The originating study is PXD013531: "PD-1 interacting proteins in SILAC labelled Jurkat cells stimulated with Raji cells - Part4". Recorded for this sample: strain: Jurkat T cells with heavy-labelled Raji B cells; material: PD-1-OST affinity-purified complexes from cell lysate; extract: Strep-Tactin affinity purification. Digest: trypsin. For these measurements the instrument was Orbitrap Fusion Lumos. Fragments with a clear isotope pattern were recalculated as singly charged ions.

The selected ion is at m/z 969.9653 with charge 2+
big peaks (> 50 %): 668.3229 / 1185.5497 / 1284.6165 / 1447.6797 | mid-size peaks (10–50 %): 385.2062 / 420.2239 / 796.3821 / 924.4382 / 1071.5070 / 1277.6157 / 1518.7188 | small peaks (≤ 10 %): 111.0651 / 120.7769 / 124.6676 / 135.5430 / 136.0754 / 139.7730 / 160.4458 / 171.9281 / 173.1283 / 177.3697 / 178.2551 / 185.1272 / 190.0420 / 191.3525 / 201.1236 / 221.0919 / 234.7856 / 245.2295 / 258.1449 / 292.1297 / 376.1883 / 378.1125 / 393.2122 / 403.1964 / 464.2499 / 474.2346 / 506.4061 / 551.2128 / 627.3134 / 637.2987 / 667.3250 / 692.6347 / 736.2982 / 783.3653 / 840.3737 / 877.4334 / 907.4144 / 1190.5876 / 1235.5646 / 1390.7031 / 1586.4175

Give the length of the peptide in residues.
The peptide has 17 residues.

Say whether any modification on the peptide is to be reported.
Yes (a heavy SILAC label on R17).

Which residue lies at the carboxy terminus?
It is arginine (R).

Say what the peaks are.
m/z 136.0754: Imm-Y
m/z 173.1283: a_2
m/z 185.1272: y_1
m/z 201.1236: b_2
m/z 221.0919: int. GY
m/z 258.1449: b_3
m/z 292.1297: int. GYA
m/z 385.2062: y_3
m/z 403.1964: b_4-H2O
m/z 474.2346: b_5-H2O
m/z 637.2987: b_6-H2O
m/z 668.3229: y_6
m/z 796.3821: y_7
m/z 907.4144: y_8-NH3
m/z 924.4382: y_8
m/z 1071.5070: y_9
m/z 1185.5497: y_10
m/z 1284.6165: y_11
m/z 1447.6797: y_12
m/z 1518.7188: y_13

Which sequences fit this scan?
{"SLGYAYVNFQQPADAER[+10.0083]": 0.99}